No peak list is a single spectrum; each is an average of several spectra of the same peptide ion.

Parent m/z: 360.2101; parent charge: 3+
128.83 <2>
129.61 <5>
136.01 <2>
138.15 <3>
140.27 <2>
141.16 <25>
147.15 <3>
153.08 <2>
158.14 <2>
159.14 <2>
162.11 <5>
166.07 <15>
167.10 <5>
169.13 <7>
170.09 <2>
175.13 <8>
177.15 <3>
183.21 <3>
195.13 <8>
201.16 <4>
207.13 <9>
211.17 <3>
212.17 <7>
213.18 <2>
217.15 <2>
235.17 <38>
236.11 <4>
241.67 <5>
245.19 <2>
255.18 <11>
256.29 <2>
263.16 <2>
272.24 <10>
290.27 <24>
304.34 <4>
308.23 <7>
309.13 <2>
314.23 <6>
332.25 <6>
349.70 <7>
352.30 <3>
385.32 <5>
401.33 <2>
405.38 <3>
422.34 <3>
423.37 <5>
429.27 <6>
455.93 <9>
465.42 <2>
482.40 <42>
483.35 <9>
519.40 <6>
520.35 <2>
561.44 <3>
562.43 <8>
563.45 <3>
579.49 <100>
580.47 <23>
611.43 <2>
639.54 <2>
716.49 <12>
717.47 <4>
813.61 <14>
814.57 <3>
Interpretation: APPPHPPLPR, 0.99
Bond coverage: 8 of 9
Peak assignments: 175.13 (y1), 272.24 (y2), 385.32 (y3), 482.40 (y4), 579.49 (y5), 716.49 (y6), 813.61 (y7), 455.93 (y8²⁺), 169.13 (b2), 158.14 (y1-NH3), 255.18 (y2-NH3), 562.43 (y5-NH3), 141.16 (a2), 290.27 (y5²⁺ or b6-H2O²⁺), 483.35 (y4 13C), 563.45 (y5-NH3 13C), 580.47 (y5 13C), 717.47 (y6 13C), 814.57 (y7 13C)

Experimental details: Sampled organism(s): Zea mays. Fragmentation method: HCD. Fragments were measured at unit resolution, so match them within 0.5 m/z.